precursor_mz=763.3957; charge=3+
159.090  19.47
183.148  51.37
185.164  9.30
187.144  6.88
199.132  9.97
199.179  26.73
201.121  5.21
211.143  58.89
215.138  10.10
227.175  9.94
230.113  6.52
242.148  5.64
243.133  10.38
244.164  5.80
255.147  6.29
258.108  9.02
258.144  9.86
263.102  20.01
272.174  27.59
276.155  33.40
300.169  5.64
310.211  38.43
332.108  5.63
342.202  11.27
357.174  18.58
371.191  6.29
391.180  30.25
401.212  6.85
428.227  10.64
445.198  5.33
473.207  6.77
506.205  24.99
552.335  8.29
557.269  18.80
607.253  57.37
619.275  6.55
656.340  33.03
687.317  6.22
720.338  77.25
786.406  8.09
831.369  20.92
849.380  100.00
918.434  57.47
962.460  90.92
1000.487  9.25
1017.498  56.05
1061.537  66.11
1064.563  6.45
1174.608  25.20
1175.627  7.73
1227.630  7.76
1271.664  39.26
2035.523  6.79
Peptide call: WLQEVFDVPLVIELTDDEK - secure
Modified residues: none; Formula: C106H162N22O34; Monoisotopic mass: 2287.1624 Da; Intensity explained: 88%; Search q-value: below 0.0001; Species: Saccharomyces cerevisiae; Precursor neutral mass: 2287.165 Da; Order taken from the database: W1-L2, F6-D7, E18-K19
Peak identities: y2 (276.155) | y3 (391.180) | y4 (506.205) | y5 (607.253) | y6 (720.338) | y7 (849.380) | y8 (962.460) | y9 (1061.537) | y10 (1174.608) | y11 (1271.664) | b2 (300.169) | b3 (428.227) | b4 (557.269) | b5 (656.340) | b7 (918.434) | b8 (1017.498) | b10 (1227.630) | y2-H2O (258.144) | y7-H2O (831.369) | a2 (272.174) | internal-PL-CO (183.148) | internal-LT-CO (187.144) | internal-PL (211.143) | internal-LT (215.138) | internal-QE-CO (230.113) | internal-LQ (242.148) | internal-IE (243.133) | internal-QE (258.108) | internal-FD (263.102) | internal-VPL (310.211) | internal-TDD (332.108) | internal-VIE (342.202) | internal-QEV (357.174) | internal-LQE (371.191) | internal-PLVIE (552.335) | imm W (159.090)

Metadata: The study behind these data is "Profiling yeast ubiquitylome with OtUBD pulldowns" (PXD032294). The sample was prepared from Saccharomyces cerevisiae. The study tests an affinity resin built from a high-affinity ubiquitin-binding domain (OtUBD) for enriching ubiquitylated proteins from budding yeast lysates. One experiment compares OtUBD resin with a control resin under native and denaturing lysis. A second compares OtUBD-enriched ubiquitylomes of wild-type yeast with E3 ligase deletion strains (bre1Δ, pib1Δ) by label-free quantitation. Sample details: material: whole cell lysate, affinity pulldown eluate; medium: YPD; time: mid-exponential phase. Digestion was done with trypsin. What were the spectra measured on? Q Exactive.